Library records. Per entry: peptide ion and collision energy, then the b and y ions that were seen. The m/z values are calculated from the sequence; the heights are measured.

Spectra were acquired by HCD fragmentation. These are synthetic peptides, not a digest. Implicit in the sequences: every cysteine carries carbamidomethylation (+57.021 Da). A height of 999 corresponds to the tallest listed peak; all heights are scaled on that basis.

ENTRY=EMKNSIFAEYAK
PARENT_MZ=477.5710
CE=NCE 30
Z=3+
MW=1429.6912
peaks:
1. 147.113=130 = y1
2. 218.150=190 = y2
3. 261.090=30 = b2
4. 364.684=120 = y6++
5. 381.213=360 = y3
6. 503.228=40 = b4
7. 510.256=380 = y4
8. 581.293=999 = y5
9. 585.811=50 = y10++
10. 590.260=30 = b5
11. 703.344=50 = b6
12. 728.361=879 = y6
13. 841.445=40 = y7
14. 928.477=40 = y8

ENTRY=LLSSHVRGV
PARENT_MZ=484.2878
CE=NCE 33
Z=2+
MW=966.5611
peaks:
1. 227.175=140 = b2
2. 284.172=110 = y5++
3. 314.207=20 = b3
4. 327.688=90 = y6++
5. 331.209=50 = y3
6. 371.204=270 = y7++
7. 427.746=210 = y8++
8. 430.277=120 = y4
9. 567.336=130 = y5
10. 637.367=10 = b6
11. 654.368=190 = y6
12. 741.400=999 = y7
13. 854.484=120 = y8

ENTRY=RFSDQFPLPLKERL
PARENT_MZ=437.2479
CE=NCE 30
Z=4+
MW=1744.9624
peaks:
1. 132.102=50 = y1
2. 288.203=30 = y2
3. 304.177=150 = b2
4. 322.543=120 = y8+++
5. 329.716=20 = y5++
6. 378.242=819 = y6++
7. 391.209=90 = b3
8. 417.246=70 = y3
9. 434.784=150 = y7++
10. 483.311=450 = y8++
11. 506.236=669 = b4
12. 545.341=160 = y4
13. 556.845=170 = y9++
14. 634.294=729 = b5
15. 658.425=120 = y5
16. 755.477=999 = y6
17. 781.363=30 = b6
18. 868.561=60 = y7
19. 965.614=20 = y8